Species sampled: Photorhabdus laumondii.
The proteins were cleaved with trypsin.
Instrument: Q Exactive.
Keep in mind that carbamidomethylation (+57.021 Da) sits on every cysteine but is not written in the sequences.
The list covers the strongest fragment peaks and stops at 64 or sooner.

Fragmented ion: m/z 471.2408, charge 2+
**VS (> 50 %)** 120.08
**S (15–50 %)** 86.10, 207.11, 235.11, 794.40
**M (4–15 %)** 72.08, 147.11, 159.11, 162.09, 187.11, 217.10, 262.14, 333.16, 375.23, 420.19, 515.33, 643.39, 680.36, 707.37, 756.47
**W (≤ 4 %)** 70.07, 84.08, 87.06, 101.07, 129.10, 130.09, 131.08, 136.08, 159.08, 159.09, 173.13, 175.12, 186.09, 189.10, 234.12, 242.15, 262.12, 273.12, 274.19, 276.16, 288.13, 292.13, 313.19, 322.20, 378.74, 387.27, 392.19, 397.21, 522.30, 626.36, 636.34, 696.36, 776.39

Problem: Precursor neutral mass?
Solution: Applying (m/z − 1.00728) × 2 yields 940.467 Da.

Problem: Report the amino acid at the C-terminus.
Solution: K, lysine.

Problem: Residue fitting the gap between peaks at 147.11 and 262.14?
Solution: Difference 115.03, in line with aspartate (D) (residue mass 115.03).

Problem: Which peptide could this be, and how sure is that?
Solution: FSANFIDK
ID confidence: 0.99

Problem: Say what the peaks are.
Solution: y1 147.11; y2 262.14; y3 375.23; y4 522.30; y5 636.34; y6 707.37; y7 794.40; b2 235.11; b4 420.19; y1-H2O 129.10; y1-NH3 130.09; y7-H2O 776.39; b2-H2O 217.10; b3-H2O 288.13; a2 207.11; a4 392.19; int(SA-CO) 131.08; int(SA) 159.08; int(AN) 186.09; int(NF-CO) 234.12; int(NF) 262.12; int(SAN) 273.12; int(ANF) 333.16; imm K-NH3 84.08; imm L/I 86.10; imm N 87.06; imm F 120.08

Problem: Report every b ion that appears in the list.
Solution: b2 and b4.

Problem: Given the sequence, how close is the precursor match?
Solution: Expected m/z 471.2400; deviation +1.7 ppm.

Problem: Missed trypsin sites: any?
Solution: None were missed.

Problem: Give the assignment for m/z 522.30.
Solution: That's y4 at m/z 522.30, in other words the last 4 residues (FIDK), charge 1+.